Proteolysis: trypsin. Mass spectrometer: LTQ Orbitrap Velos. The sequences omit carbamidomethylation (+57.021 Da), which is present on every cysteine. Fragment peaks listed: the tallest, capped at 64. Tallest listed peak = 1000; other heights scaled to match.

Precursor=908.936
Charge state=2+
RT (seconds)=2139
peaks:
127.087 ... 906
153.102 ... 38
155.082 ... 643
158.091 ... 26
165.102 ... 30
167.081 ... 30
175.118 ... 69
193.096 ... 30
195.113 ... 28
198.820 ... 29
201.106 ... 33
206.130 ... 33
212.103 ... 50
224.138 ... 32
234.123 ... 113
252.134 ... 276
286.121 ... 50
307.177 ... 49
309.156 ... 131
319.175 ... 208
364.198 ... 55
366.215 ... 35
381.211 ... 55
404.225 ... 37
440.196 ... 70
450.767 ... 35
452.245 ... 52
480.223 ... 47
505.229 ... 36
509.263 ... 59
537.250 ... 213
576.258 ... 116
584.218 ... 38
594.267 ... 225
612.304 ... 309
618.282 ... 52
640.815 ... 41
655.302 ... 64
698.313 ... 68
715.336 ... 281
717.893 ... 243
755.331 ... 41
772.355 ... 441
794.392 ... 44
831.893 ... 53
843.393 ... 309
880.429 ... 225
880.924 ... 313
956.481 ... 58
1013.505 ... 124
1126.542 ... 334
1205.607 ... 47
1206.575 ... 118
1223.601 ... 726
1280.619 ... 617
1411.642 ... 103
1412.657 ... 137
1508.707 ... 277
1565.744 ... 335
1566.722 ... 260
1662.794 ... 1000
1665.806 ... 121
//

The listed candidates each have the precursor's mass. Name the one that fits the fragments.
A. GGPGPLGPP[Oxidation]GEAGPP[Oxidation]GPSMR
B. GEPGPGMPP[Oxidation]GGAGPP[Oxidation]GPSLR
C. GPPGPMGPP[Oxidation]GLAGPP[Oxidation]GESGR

The answer is C.

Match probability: 90%
Assigned peaks:
ion	m/z
y1	175.118
y3	319.175
y5	505.229
y6	618.282
y7	715.336
y8	772.355
y9	843.393
y10	956.481
y11	1013.505
y12	1126.542
y13	1223.601
y13++	612.304
y14	1280.619
y14++	640.815
y15	1411.642
y16	1508.707
y17	1565.744
y18	1662.794
y18++	831.893
y19++	880.429
b2	155.082
b3	252.134
b4	309.156
b6	537.250
b7	594.267
y1-NH3	158.091
y7-NH3	698.313
y8-NH3	755.331
y13-H2O	1205.607
y13-NH3	1206.575
b3-H2O	234.123
b7-H2O	576.258
a2	127.087
a3	224.138
internal PP	195.113
internal GPM	286.121
internal PP[Oxidation]GL	381.211
internal PGPMG	440.196
y19++ M+1	880.924
y15 M+1	1412.657